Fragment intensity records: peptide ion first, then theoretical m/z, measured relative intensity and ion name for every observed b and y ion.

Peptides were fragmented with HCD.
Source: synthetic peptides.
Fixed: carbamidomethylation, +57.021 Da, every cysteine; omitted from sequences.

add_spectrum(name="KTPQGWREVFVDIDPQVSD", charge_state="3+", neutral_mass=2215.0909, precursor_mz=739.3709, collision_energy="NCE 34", mass_to_charge=[134.045, 221.077, 228.134, 230.150, 320.145, 327.203, 455.261, 541.791, 545.257, 615.325, 664.859, 722.373, 773.368, 778.915, 836.428, 884.954, 948.984, 983.506, 998.518, 1082.574, 1229.643, 1328.711, 1443.738], rel_int=[146, 728, 17, 104, 74, 9, 20, 45, 68, 85, 111, 506, 9, 122, 1000, 74, 187, 11, 20, 30, 16, 33, 76], label=["y1+", "y2+", "b4++", "b2+", "y3+", "b3+", "b4+", "b9++", "y5+", "b10++", "b11++", "b12++", "y7+", "b13++", "b14++", "b15++", "b16++", "b8+", "b17++", "b9+", "b10+", "b11+", "b12+"])

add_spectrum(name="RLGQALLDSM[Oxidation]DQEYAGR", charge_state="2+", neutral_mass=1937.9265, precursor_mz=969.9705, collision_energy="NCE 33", mass_to_charge=[175.119, 232.140, 270.192, 303.178, 327.214, 455.272, 466.241, 526.310, 595.283, 639.394, 707.319, 723.342, 752.478, 838.369, 867.505, 954.537, 1072.436, 1101.572, 1216.599, 1300.547, 1473.700, 1669.749, 1782.833], rel_int=[194, 60, 35, 46, 34, 68, 262, 42, 40, 106, 25, 880, 184, 85, 1000, 84, 147, 22, 110, 31, 45, 27, 33], label=["y1+", "y2+", "b2+", "y3+", "b3+", "b4+", "y4+", "b5+", "y5+", "b6+", "y12++", "y6+", "b7+", "y7+", "b8+", "b9+", "y9+", "b10+", "b11+", "y11+", "b13+", "y15+", "y16+"])

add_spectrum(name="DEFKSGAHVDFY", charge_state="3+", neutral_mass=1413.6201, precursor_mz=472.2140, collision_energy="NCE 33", mass_to_charge=[182.081, 245.077, 329.150, 392.145, 436.698, 486.233, 512.248, 520.240, 543.746, 585.783, 607.272, 617.280, 664.294, 735.331, 872.390, 895.394, 971.458, 1086.485], rel_int=[734, 319, 37, 38, 374, 109, 4, 9, 1000, 10, 15, 25, 5, 53, 50, 9, 4, 11], label=["y1+", "b2+", "y2+", "b3+", "b8++", "b9++", "y9++", "b4+", "b10++", "y10++", "b5+", "b11++", "b6+", "b7+", "b8+", "y8+", "b9+", "b10+"])

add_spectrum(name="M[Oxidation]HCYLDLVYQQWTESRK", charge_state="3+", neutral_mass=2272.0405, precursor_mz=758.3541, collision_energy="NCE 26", mass_to_charge=[147.113, 285.102, 390.246, 403.711, 445.132, 519.289, 524.733, 613.302, 620.336, 719.378, 806.416, 833.433, 836.307, 914.965, 934.474, 949.391, 994.980, 1048.459, 1062.533, 1063.510, 1063.975, 1211.522, 1225.596], rel_int=[129, 322, 114, 72, 92, 124, 96, 605, 614, 240, 660, 100, 215, 298, 474, 362, 1000, 669, 288, 217, 282, 124, 223], label=["y1+", "b2+", "y3+", "y6++", "b3+", "y4+", "b8++", "y9++", "y5+", "y11++", "y6+", "y13++", "b6+", "y14++", "y7+", "b7+", "y15++", "b8+", "y8+", "y16++", "b16++", "b9+", "y9+"])

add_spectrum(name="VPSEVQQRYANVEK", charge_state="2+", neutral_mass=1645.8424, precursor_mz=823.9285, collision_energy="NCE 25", mass_to_charge=[147.113, 197.128, 276.155, 375.224, 413.203, 489.267, 512.271, 560.304, 617.831, 636.820, 640.330, 682.352, 686.354, 723.367, 725.868, 750.876, 774.394, 879.468, 924.490, 1007.527, 1087.553, 1135.585, 1158.590, 1234.654, 1272.633, 1371.702, 1450.729, 1500.744], rel_int=[130, 64, 246, 100, 75, 150, 89, 89, 97, 206, 52, 55, 196, 66, 100, 461, 1000, 44, 63, 71, 52, 149, 108, 81, 129, 265, 149, 177], label=["y1+", "b2+", "y2+", "y3+", "b4+", "y4+", "b5+", "y5+", "y10++", "b11++", "b6+", "y11++", "b12++", "y6+", "y12++", "b13++", "y13++", "y7+", "b8+", "y8+", "b9+", "y9+", "b10+", "y10+", "b11+", "b12+", "y12+", "b13+"])

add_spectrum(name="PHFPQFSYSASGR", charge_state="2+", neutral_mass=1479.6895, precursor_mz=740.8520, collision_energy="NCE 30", mass_to_charge=[175.119, 232.140, 235.119, 319.172, 364.172, 382.187, 390.210, 477.242, 479.240, 550.262, 607.299, 623.796, 640.305, 692.326, 727.337, 754.367, 874.405, 1002.464, 1004.462, 1099.517, 1246.585, 1383.644], rel_int=[16, 3, 1000, 6, 13, 237, 7, 15, 4, 48, 17, 114, 19, 107, 42, 7, 49, 37, 5, 955, 348, 11], label=["y1+", "y2+", "b2+", "y3+", "y7++", "b3+", "y4+", "y5+", "b4+", "y10++", "b5+", "y11++", "y6+", "y12++", "y7+", "b6+", "y8+", "y9+", "b8+", "y10+", "y11+", "y12+"])

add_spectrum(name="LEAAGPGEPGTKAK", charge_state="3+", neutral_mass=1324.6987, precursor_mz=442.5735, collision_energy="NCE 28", mass_to_charge=[147.113, 218.150, 243.134, 301.187, 314.171, 346.245, 385.208, 394.219, 442.230, 442.745, 447.293, 471.256, 504.314, 506.775, 539.282, 542.293, 596.304, 601.367, 606.815, 725.346, 730.409, 787.431, 884.484, 941.505, 1012.542], rel_int=[39, 47, 477, 573, 139, 26, 28, 11, 162, 512, 28, 609, 109, 281, 9, 663, 92, 1000, 200, 37, 34, 104, 82, 92, 13], label=["y1+", "y2+", "b2+", "y6++", "b3+", "y3+", "b4+", "y8++", "b5+", "y9++", "y4+", "y10++", "y5+", "y11++", "b6+", "y12++", "b7+", "y6+", "y13++", "b8+", "y7+", "y8+", "y9+", "y10+", "y11+"])

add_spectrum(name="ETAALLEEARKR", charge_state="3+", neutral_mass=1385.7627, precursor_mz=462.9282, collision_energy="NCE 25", mass_to_charge=[175.119, 231.098, 265.680, 302.135, 303.214, 330.201, 373.172, 394.722, 451.264, 486.256, 507.806, 530.352, 543.325, 578.844, 629.367, 659.395], rel_int=[36, 31, 23, 8, 4, 32, 6, 182, 1000, 3, 971, 4, 579, 651, 73, 2], label=["y1+", "b2+", "y4++", "b3+", "y2+", "y5++", "b4+", "y6++", "y7++", "b5+", "y8++", "y4+", "y9++", "y10++", "y11++", "y5+"])

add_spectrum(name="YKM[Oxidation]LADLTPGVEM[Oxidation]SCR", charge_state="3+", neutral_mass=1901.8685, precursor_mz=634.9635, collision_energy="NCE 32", mass_to_charge=[175.119, 285.112, 292.166, 349.633, 369.678, 399.168, 422.182, 426.220, 439.201, 476.205, 525.270, 526.729, 552.285, 553.781, 569.217, 603.315, 623.322, 698.260, 738.349, 797.328, 851.433, 854.349, 951.402, 1106.555], rel_int=[64, 6, 61, 13, 29, 9, 94, 9, 24, 1000, 16, 30, 27, 6, 111, 18, 55, 211, 125, 74, 84, 205, 374, 16], label=["y1+", "y4++", "b2+", "y5++", "b6++", "y6++", "y3+", "b7++", "b3+", "y8++", "b9++", "y9++", "b4+", "b10++", "y4+", "b11++", "b5+", "y5+", "b6+", "y6+", "b7+", "y7+", "y8+", "b10+"])

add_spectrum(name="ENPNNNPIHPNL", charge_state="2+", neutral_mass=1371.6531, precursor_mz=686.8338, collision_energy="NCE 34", mass_to_charge=[132.102, 244.093, 246.145, 343.198, 480.257, 565.291, 690.393, 804.436, 918.479, 1032.522, 1129.575], rel_int=[63, 238, 155, 1000, 390, 483, 780, 174, 202, 228, 267], label=["y1+", "b2+", "y2+", "y3+", "y4+", "y10++", "y6+", "y7+", "y8+", "y9+", "y10+"])

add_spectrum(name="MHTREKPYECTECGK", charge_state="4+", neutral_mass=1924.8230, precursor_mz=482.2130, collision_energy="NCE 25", mass_to_charge=[147.113, 204.134, 269.107, 364.165, 377.647, 391.522, 444.866, 478.548, 493.208, 522.258, 553.248, 586.779, 594.255, 598.935, 666.795, 717.319, 754.286, 781.840], rel_int=[61, 75, 202, 263, 61, 117, 191, 74, 282, 87, 396, 144, 429, 1000, 45, 45, 177, 49], label=["y1+", "y2+", "b2+", "y3+", "y6++", "b9+++", "b10+++", "b11+++", "y4+", "b8++", "y13+++", "b9++", "y5+", "y14+++", "b10++", "b11++", "y6+", "b12++"])